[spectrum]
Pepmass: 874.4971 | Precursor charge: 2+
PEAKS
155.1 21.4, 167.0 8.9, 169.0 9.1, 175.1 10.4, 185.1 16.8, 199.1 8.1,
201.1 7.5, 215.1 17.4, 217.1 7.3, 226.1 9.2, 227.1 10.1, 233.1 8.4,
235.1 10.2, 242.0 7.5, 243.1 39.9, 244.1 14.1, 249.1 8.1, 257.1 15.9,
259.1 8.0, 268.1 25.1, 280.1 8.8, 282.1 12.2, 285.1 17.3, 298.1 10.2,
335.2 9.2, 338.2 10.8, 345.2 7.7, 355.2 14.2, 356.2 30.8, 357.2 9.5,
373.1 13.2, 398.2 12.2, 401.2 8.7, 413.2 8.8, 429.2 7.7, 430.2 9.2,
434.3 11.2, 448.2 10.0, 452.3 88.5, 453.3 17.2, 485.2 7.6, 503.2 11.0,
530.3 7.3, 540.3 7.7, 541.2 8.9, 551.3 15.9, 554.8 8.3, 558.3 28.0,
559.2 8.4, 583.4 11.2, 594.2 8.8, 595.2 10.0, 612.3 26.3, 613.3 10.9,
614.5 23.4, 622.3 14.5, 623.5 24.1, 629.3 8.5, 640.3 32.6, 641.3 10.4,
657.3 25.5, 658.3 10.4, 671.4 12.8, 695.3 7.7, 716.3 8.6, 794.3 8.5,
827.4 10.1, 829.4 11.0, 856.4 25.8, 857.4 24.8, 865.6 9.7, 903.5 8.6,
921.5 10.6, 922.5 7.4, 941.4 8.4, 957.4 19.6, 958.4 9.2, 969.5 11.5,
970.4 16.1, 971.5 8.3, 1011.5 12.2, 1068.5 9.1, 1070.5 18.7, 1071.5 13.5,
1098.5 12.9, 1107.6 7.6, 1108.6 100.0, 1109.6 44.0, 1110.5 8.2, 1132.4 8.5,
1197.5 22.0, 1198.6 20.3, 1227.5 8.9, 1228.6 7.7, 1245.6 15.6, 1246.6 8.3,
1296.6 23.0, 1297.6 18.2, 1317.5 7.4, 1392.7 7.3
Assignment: ELLFHPALFEVPSLK(+8) - 99%
Elemental formula: C79[13C]6H130N16[15N]2O21; Monoisotopic mass: 1746.9800 Da; Precursor mass error: -0.2 ppm; Protein: Nuclear receptor-binding protein (NRBP1, Q9UHY1); Position in protein: 320-334; Precursor neutral mass: 1746.980 Da; Order taken from the database: E1-L2, A7-L8
Peaks accounted for: y1 (155.1), a2 (215.1), b2 (243.1), y2 (268.1), b3-18 or y3-17 (338.2), y3 (355.2), b3 (356.2), b3 M+1 (357.2), y4-18 (434.3), y4 (452.3), y4 M+1 (453.3), b4-18 (485.2), b4 (503.2), y5 (551.3), y10^2 (554.8), a5 (612.3), b5-18 (622.3), y11^2 (623.5), b5 (640.3), b5 M+1 (641.3), y7 (827.4), precursor-18^2 (865.6), b8-18 (903.5), b8 (921.5), y9 (1011.5), b9 (1068.5), y10 (1108.6), y10 M+1 (1109.6), b10 (1197.5), b10 M+1 (1198.6), y11 (1245.6), y11 M+1 (1246.6), b11 (1296.6), b11 M+1 (1297.6), y12 (1392.7)

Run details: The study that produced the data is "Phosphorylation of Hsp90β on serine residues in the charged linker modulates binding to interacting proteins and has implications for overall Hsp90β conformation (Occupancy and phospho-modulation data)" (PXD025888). The origin of the sample is Homo sapiens. Instrument for these spectra: Orbitrap Fusion. Fragment m/z values are accurate only to about 0.5.